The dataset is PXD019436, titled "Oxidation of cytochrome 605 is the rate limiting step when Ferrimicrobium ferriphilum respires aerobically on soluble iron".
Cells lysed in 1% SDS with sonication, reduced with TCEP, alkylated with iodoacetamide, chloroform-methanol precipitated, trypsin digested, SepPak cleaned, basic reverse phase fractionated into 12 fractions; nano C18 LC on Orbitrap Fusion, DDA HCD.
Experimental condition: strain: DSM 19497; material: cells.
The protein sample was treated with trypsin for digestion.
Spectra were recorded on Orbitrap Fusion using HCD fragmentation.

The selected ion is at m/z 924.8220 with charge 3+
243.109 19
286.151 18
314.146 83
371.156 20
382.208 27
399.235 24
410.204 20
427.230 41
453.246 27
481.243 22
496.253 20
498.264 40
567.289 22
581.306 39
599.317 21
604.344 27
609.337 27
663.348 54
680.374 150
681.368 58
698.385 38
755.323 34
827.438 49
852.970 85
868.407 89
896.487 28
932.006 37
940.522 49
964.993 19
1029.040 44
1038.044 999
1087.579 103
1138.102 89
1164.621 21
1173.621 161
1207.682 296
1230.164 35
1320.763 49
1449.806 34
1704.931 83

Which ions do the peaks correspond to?
827.44 [y8] | 940.52 [y9 +I] | 1207.68 [y12 +PGI] | 604.34 [y12++] | 1320.76 [y13 +L] | 1449.81 [y14 +E] | 1704.93 [y17 +PSA] | 852.97 [y17++] | 896.49 [y18++ +S] | 932.01 [y19++ +A] | 1038.04 [y21++ +PD] | 1087.58 [y22++ +V] | 1138.10 [y23++ +T] | 1173.62 [y24++ +A] | 1230.16 [y25++ +I] | 243.11 [b3 +GAN] | 314.15 [b4 +A] | 427.23 [b5 +I] | 498.26 [b6 +A] | 599.32 [b7 +T] | 698.39 [b8 +V] | 1029.04 [y21-H2O++] | 1164.62 [y24-H2O++] | 410.20 [b5-NH3] | 481.24 [b6-NH3] | 581.31 [b7-H2O] | 680.37 [b8-H2O] | 286.15 [a4] | 399.24 [a5] | 371.16 [PDAS internal]

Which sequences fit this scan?
* GANAIATVPDASPSAELPGIISATQHGVK	0.99

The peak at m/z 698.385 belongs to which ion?
Ion b8 is the peak at m/z 698.385: the first 8 residues (GANAIATV), charge 1+.

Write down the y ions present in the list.
y8, y9, y12, y13, y14, y17, y18, y19, y21, y22, y23, y24 and y25.

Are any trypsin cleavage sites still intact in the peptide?
None present.